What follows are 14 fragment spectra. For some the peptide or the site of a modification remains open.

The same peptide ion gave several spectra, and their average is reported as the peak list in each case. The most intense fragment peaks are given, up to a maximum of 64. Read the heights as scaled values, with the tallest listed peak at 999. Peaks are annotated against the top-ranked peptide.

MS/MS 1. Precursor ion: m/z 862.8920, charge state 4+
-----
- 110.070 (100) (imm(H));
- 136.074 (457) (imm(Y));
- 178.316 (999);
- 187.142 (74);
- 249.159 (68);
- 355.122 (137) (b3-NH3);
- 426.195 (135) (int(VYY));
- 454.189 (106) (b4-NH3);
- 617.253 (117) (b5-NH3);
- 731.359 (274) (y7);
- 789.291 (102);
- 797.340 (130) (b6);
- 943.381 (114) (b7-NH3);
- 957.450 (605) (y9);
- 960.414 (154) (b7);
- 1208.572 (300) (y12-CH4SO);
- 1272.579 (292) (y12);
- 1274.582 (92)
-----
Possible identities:
1. QENVYYYITTLNENYHMPAM[+15.9949]PEGAEEGIR, toss-up, 55%
2. something else, toss-up, 45%

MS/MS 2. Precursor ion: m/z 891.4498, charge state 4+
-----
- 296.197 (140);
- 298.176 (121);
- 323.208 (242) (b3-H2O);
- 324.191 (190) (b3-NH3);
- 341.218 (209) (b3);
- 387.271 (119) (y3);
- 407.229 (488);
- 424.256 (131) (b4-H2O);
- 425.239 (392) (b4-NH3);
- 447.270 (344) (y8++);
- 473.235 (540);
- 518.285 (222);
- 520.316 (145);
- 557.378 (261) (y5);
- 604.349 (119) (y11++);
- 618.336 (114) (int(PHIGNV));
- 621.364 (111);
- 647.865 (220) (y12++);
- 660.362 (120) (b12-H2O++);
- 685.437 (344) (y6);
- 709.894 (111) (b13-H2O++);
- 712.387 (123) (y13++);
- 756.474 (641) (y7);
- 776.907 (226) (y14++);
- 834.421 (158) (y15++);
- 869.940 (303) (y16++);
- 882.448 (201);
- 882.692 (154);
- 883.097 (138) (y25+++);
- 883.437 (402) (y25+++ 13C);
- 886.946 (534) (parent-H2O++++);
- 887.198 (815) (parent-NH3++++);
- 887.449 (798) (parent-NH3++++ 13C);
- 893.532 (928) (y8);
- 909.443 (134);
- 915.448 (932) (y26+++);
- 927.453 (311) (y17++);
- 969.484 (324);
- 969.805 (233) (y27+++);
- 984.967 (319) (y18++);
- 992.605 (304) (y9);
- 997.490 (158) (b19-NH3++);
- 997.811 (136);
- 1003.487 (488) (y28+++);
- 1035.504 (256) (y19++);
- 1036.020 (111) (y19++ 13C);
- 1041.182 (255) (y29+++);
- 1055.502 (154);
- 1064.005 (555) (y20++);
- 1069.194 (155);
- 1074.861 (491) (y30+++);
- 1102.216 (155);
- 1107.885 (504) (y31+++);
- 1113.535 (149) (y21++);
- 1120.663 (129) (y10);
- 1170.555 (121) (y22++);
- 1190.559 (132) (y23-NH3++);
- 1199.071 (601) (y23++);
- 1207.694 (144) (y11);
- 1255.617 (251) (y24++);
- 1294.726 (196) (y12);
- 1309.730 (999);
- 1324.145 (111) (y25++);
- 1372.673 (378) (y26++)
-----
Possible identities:
1. QIVTLTYPHIGNVGTN[+0.9840]DADEESSQVHAQGLVIR, near certain, 99%
Monoisotopic mass: 3561.7700 Da; Source protein: Carbamoyl phosphate synthase small chain (carA, P0A6F1)

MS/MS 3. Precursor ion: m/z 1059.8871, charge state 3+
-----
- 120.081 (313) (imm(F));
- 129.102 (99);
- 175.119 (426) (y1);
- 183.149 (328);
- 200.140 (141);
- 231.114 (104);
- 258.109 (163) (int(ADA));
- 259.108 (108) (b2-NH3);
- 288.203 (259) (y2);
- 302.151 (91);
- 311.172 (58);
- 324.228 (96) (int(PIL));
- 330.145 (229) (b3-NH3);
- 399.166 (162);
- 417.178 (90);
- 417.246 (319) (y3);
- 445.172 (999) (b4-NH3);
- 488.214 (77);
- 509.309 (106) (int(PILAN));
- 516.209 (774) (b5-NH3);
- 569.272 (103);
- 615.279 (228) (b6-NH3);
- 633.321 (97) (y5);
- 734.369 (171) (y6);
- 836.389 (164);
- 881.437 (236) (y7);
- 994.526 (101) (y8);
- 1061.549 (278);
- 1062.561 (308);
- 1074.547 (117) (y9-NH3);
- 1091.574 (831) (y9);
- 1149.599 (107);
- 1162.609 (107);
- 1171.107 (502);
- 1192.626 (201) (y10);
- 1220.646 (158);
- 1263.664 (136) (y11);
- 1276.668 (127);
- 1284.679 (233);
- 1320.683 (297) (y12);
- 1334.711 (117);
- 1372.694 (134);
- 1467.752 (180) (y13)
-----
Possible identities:
1. QFADAVQVPILANITEFGATPLFTTDELR, very likely, 90%
Monoisotopic mass: 3176.6394 Da; Source protein: 2-methylisocitrate lyase (prpB, P77541)

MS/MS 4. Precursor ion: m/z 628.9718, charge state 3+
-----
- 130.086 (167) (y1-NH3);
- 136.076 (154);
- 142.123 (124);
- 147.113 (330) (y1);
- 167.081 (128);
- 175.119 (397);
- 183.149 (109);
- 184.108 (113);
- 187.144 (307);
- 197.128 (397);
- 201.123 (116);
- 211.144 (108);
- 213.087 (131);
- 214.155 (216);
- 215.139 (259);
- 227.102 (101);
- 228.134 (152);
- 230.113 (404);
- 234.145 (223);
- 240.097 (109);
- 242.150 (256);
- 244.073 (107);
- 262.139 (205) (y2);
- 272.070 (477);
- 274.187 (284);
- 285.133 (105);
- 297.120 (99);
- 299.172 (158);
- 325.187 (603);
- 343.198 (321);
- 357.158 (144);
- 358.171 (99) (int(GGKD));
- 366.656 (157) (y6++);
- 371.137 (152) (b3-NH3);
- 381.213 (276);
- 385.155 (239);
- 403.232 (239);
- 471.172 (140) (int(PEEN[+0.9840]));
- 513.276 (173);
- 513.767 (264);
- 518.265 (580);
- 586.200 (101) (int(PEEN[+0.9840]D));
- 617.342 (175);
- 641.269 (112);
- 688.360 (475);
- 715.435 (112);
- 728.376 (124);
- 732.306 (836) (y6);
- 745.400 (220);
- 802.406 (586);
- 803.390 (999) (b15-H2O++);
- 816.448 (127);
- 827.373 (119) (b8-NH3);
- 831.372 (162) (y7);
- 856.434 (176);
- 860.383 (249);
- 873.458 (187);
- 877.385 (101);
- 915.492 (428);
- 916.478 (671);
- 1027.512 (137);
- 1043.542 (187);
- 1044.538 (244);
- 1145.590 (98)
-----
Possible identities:
1. QMQVGGKDPLVPEEN[+0.9840]DK, very likely, 90%
Monoisotopic mass: 1883.8935 Da; Source protein: DNA-directed RNA polymerase subunit omega (rpoZ, P0A800)

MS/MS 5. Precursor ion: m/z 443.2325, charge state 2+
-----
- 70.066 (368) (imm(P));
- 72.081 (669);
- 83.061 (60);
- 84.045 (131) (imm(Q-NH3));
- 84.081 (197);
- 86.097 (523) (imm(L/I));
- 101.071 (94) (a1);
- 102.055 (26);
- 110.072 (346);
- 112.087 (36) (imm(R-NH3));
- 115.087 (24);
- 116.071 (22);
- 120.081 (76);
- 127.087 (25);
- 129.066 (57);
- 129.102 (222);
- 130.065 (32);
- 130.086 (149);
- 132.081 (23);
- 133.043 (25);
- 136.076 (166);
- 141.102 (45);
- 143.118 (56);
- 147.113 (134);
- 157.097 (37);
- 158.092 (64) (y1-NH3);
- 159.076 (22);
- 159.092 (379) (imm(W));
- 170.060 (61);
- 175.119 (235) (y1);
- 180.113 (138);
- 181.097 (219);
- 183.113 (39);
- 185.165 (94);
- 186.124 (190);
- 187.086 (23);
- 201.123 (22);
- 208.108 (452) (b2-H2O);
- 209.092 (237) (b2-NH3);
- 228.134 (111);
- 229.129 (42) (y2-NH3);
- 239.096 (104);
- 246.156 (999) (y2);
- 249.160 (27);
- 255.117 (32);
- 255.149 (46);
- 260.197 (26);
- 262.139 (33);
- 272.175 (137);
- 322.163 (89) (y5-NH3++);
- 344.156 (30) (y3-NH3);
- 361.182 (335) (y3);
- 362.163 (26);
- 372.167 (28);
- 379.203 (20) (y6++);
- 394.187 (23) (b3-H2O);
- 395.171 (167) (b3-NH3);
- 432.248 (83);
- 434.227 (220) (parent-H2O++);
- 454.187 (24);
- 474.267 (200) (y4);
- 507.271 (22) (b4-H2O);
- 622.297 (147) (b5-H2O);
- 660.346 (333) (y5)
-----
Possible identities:
1. QPWIDAR, near certain, 99%
Monoisotopic mass: 884.4505 Da; Source protein: Phosphomethylpyrimidine synthase (thiC, P30136)

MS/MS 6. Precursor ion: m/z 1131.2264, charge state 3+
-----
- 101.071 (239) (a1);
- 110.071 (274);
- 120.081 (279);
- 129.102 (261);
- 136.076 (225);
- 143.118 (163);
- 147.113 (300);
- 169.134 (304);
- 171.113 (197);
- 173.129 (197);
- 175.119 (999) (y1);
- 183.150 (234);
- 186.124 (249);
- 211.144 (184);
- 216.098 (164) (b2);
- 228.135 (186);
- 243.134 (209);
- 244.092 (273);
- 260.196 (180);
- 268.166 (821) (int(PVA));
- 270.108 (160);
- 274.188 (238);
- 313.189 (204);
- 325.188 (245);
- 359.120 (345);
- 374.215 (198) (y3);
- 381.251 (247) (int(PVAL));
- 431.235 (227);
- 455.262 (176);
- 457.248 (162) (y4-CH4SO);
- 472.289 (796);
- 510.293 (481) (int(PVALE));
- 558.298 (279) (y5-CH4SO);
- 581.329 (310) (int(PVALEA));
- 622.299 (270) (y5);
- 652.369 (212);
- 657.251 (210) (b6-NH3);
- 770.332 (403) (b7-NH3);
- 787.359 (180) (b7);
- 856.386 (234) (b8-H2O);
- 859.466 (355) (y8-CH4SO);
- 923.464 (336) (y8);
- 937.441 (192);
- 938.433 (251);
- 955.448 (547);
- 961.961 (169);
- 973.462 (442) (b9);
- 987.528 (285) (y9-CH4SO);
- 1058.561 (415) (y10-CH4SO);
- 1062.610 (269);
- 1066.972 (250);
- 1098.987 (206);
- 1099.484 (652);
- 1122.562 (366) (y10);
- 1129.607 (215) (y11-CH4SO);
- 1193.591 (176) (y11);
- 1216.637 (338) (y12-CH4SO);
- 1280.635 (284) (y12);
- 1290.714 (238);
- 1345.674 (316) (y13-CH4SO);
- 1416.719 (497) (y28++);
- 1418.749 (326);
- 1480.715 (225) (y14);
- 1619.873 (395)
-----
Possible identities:
1. QSSEQNLSVPVALEAASSIAESAAQSTITM[+15.9949]QAR, very likely, 90%
Monoisotopic mass: 3390.6573 Da; Source protein: PEP-dependent dihydroxyacetone kinase, ADP-binding subunit DhaL (dhaL, P76014)

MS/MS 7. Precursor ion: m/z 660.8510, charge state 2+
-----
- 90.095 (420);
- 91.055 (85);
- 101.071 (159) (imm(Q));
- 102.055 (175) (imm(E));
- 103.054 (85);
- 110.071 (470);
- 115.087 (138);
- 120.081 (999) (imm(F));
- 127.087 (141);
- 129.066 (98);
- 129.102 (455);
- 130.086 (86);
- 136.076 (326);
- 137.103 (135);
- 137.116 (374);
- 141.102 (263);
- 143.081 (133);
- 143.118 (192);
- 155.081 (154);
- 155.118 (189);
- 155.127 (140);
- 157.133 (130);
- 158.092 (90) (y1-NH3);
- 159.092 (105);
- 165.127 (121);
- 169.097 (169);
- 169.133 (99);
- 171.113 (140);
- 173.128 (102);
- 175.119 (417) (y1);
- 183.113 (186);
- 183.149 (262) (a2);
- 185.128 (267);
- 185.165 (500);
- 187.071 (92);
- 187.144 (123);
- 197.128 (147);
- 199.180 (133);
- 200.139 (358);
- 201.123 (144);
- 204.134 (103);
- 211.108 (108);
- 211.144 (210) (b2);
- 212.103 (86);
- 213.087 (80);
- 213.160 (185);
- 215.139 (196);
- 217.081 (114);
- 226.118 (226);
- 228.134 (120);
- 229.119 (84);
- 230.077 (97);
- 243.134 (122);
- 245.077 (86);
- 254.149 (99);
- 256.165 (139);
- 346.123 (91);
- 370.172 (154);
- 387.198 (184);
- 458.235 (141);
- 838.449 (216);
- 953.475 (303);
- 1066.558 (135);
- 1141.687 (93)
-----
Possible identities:
1. PLFEQALEFAR, toss-up, 60%
2. something else, toss-up, 40%

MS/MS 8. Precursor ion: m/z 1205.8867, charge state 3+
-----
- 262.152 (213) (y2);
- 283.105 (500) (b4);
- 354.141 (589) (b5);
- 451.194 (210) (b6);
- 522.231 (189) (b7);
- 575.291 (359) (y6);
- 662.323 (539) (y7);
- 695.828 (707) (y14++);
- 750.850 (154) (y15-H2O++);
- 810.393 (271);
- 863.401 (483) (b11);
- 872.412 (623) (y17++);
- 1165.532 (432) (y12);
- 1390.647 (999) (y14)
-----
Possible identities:
1. Q[-17.0265]GGGAPAGGNIGGGQPQGGWGQPQQPQGGNQFSGGAQSR, very likely, 90%
Monoisotopic mass: 3614.6384 Da; Source protein: Single-stranded DNA-binding protein (ssb, P0AGE0)

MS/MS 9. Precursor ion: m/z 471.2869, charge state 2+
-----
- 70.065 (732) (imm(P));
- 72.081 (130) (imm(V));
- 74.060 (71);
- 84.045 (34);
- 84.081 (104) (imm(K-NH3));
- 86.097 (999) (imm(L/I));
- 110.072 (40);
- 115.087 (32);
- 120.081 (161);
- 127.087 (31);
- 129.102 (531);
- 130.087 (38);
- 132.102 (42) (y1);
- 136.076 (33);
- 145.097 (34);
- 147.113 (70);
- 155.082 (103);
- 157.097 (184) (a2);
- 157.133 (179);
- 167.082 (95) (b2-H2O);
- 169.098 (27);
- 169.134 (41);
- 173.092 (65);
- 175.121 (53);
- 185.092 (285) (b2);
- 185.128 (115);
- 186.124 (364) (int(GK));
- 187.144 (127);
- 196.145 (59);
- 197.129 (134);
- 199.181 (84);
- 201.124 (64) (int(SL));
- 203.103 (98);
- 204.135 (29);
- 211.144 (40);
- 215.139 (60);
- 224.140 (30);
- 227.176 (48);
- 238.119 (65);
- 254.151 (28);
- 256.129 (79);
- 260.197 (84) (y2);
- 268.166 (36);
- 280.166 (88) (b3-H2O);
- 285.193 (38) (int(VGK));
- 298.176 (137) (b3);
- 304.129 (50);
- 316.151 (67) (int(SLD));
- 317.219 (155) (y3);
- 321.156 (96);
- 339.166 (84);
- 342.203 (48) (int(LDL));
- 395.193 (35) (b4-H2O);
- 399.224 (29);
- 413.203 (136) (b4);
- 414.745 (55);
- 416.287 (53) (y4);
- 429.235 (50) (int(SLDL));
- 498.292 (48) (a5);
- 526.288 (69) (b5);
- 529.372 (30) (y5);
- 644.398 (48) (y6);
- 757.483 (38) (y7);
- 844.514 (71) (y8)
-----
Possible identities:
1. PSLDLVGKI, near certain, 99%
Monoisotopic mass: 940.5593 Da; Source protein: Alkyl hydroperoxide reductase C (ahpC, P0AE08)

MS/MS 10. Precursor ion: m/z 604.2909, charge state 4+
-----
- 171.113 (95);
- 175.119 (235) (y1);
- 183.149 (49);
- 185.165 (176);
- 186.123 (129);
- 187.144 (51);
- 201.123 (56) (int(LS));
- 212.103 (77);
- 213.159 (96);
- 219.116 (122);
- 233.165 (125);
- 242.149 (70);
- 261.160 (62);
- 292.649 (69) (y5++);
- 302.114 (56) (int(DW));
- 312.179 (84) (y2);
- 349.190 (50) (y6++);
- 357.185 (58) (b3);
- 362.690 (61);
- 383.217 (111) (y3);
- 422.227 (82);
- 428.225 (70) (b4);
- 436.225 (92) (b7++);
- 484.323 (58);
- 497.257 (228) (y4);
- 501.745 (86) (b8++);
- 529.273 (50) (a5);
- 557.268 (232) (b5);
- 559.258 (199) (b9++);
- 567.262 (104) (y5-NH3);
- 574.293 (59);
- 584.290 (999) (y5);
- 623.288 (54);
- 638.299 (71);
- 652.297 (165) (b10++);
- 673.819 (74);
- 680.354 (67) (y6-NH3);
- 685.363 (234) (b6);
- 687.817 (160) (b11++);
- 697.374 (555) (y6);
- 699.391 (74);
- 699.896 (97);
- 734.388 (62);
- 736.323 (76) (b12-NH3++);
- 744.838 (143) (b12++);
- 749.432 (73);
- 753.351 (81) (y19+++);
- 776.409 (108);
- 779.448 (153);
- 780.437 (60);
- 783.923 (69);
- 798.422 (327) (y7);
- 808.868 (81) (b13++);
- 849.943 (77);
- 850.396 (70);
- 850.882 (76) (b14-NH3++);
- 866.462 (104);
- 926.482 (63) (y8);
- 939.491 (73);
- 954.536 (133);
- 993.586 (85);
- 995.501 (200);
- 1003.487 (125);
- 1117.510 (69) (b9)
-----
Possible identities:
1. RAEAEKWMDWANQTLSNAHR, near certain, 99%
Monoisotopic mass: 2413.1346 Da; Source protein: Glutathione S-transferase GstB (gstB, P0ACA7)

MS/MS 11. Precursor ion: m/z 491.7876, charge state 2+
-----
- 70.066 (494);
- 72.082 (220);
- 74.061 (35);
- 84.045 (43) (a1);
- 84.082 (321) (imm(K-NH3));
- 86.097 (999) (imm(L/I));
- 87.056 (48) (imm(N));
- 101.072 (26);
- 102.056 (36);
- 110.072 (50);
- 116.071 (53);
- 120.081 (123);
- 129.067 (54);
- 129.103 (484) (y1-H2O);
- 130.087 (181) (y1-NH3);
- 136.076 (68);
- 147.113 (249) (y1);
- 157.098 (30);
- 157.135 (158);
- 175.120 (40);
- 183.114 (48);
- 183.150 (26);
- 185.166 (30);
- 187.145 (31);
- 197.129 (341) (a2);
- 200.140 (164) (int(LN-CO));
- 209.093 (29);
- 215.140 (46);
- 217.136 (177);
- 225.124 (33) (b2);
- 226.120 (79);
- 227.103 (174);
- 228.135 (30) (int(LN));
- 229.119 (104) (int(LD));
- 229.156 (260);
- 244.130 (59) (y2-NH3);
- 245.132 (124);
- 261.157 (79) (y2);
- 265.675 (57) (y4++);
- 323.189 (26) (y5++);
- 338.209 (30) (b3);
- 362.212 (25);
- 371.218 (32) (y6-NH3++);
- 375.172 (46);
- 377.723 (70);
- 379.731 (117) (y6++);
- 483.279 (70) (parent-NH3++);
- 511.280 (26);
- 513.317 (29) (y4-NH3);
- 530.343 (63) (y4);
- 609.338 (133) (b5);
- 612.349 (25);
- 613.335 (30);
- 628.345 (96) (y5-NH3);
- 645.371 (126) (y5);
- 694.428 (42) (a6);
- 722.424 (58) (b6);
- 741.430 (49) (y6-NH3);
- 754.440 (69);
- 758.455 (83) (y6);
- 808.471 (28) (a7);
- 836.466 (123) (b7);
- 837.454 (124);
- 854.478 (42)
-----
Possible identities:
1. Q[-17.0265]ILDRLNK, near certain, 99%
Monoisotopic mass: 981.5607 Da; Source protein: Large ribosomal subunit assembly factor BipA (bipA, P0DTT0)

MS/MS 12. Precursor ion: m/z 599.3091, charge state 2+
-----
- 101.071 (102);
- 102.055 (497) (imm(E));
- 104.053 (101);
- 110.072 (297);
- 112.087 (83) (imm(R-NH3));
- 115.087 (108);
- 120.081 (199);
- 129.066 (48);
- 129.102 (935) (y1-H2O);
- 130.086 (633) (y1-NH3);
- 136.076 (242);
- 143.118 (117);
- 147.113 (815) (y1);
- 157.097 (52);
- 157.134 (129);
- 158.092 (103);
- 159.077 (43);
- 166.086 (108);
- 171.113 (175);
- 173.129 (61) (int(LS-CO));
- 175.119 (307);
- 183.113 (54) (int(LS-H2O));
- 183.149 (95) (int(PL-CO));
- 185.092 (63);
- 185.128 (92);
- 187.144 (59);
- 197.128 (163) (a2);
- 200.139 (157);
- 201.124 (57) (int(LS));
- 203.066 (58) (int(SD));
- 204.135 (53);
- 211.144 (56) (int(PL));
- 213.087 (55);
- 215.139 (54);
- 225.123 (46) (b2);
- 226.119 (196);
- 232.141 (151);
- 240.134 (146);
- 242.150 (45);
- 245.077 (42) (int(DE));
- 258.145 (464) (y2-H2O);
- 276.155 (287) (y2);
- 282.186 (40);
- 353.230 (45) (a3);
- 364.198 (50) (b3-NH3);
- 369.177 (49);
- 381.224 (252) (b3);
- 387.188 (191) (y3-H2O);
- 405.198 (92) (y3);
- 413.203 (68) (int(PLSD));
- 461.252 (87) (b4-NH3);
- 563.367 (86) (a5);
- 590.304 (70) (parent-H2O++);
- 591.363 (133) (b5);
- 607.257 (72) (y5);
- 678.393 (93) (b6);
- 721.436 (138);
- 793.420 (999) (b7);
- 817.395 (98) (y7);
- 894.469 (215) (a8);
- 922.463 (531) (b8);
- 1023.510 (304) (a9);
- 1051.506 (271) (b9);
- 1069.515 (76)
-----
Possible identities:
1. Q[-17.0265]IRPLSDEEK, near certain, 99%
Monoisotopic mass: 1196.6037 Da; Source protein: Protein YrdA (yrdA, P0A9W9)

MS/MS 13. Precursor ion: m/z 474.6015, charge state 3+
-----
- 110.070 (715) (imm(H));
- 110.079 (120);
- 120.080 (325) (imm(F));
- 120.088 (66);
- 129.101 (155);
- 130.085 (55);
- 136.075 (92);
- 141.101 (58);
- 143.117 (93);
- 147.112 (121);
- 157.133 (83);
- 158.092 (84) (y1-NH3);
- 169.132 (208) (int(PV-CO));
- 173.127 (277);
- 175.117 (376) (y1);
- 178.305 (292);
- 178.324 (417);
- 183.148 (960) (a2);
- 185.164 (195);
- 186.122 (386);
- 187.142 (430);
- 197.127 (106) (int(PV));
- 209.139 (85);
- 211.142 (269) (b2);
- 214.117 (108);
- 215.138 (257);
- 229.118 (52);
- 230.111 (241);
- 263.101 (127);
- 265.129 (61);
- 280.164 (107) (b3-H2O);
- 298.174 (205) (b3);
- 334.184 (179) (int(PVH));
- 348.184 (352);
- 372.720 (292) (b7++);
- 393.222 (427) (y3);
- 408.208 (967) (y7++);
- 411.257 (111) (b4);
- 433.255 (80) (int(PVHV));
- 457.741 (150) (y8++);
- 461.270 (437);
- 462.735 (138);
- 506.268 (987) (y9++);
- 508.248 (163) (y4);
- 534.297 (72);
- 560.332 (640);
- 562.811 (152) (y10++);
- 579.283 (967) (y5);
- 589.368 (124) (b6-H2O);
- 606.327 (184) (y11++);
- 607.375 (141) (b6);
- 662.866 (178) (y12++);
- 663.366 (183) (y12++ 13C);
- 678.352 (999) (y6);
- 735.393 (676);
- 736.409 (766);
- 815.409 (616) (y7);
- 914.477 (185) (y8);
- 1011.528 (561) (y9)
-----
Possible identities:
1. PLSLPVHVADAFR, near certain, 99%
Monoisotopic mass: 1420.7827 Da; Source protein: Aminopeptidase N (pepN, P04825)

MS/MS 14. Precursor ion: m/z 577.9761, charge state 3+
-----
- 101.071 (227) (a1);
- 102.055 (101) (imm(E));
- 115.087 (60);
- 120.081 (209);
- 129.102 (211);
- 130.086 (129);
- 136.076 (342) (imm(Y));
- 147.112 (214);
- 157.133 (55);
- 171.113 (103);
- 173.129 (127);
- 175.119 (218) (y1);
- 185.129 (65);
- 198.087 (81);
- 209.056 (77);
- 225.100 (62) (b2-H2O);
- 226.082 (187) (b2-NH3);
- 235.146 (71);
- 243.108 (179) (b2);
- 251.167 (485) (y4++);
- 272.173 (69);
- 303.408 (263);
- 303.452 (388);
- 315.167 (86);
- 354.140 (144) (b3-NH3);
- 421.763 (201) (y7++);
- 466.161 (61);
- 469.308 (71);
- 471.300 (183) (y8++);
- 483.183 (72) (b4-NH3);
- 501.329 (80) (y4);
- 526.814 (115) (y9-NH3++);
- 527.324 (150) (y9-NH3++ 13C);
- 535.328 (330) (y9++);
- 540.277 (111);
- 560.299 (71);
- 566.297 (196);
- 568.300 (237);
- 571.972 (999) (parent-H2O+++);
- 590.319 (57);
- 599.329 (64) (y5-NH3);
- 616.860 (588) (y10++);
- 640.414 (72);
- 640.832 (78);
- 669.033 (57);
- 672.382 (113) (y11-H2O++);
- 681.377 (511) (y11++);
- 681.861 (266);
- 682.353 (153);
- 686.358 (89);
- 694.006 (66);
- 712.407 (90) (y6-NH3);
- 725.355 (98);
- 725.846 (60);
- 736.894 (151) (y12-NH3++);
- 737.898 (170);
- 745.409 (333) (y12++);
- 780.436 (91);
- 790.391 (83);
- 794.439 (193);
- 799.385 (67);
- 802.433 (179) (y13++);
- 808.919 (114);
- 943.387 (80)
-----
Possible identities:
1. QNQEYQVLLDVRAR, near certain, 99%
Monoisotopic mass: 1730.9064 Da

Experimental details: The sample under study is from Escherichia coli. The peptide ions were fragmented by HCD.